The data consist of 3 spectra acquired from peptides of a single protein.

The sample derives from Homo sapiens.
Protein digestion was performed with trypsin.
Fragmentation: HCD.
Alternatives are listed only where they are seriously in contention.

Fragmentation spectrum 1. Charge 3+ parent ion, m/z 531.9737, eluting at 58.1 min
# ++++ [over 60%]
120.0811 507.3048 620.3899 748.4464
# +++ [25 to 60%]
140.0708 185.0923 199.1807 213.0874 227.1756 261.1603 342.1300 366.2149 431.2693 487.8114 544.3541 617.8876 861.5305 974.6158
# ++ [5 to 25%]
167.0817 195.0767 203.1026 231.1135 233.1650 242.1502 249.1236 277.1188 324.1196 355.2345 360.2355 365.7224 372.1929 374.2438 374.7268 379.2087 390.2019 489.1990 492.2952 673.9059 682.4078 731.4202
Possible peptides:
  ETEFLLIQIFGRK (0.99)
Matched peaks:
  748.4464 y6
  620.3899 y5
  120.0811 imm. F
  507.3048 y4
  487.8114 y8(2+)
  861.5305 y7
  544.3541 y9(2+)
  431.2693 y7(2+)
  199.1807 int(LL-CO)
  617.8876 y10(2+)
  974.6158 y8
  342.1300 b3-H2O
  261.1603 int(FL)
  366.2149 y6-NH3(2+)
  227.1756 int(LL)
  213.0874 b2-H2O
  233.1650 int(FL-CO)
  277.1188 int(EF)
  360.2355 y3
  242.1502 int(IQ)
  489.1990 b4-H2O
  374.7268 y6(2+)
  203.1026 a2
  731.4202 y6-NH3
  374.2438 int(FLL)
  355.2345 int(LIQ)
  682.4078 y11(2+)
  249.1236 int(EF-CO)
  390.2019 int(EFL)
  372.1929 int(EFL-H2O)

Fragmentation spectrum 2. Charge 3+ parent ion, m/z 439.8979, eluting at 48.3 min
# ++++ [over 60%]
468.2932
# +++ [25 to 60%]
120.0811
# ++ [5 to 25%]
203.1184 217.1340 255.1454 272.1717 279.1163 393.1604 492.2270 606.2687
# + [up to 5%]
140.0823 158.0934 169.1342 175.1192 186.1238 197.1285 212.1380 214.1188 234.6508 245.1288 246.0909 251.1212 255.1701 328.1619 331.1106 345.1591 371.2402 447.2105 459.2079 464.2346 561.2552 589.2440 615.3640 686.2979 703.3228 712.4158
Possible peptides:
  FMNVNPFPVPR (0.99)
Matched peaks:
  468.2932 y4
  120.0811 imm. F
  255.1454 y2-NH3
  272.1717 y2
  606.2687 b5
  393.1604 b3
  217.1340 int(PF-CO)
  492.2270 b4
  279.1163 b2
  589.2440 b5-NH3
  214.1188 int(NV)
  251.1212 a2
  175.1192 y1
  686.2979 b6-NH3
  186.1238 y3(2+)
  328.1619 int(NVN)
  197.1285 int(PV)
  712.4158 y6
  169.1342 int(PV-CO)
  371.2402 y3
  703.3228 b6
  246.0909 int(MN)
  464.2346 a4
  234.6508 y4(2+)
  615.3640 y5
  245.1288 int(PF)
  158.0934 y1-NH3
  345.1591 int(MNV)

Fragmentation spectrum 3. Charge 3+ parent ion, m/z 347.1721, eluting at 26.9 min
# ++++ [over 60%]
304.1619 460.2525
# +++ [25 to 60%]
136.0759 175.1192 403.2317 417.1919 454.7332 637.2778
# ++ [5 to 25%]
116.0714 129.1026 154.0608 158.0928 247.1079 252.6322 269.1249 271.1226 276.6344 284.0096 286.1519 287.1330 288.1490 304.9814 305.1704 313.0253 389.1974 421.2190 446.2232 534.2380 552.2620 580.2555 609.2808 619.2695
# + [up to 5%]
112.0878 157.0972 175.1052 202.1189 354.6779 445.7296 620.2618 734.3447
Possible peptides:
  MREYGVER (0.99)
Matched peaks:
  304.1619 y2
  460.2525 y4
  136.0759 imm. Y
  637.2778 b5
  175.1192 y1
  454.7332 y7(2+)
  403.2317 y3
  417.1919 b3
  271.1226 b2-NH3
  288.1490 b2
  286.1519 y2-H2O
  129.1026 int(GV-CO)
  389.1974 a3
  609.2808 a5
  287.1330 y2-NH3
  552.2620 a4
  580.2555 b4
  158.0928 y1-NH3
  446.2232 y7-NH3(2+)
  619.2695 b5-H2O
  157.0972 int(GV)
  112.0878 imm. R-NH3
  445.7296 y7-H2O(2+)
  734.3447 y6-H2O
  202.1189 y3(2+)

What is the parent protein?
Evolutionarily conserved signaling intermediate in Toll pathway, mitochondrial (ECSIT, Q9BQ95).

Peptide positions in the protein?
MREYGVER (117-124), ETEFLLIQIFGRK (178-190), FMNVNPFPVPR (207-217).

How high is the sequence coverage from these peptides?
Of 431 residues, they cover 32 (7%).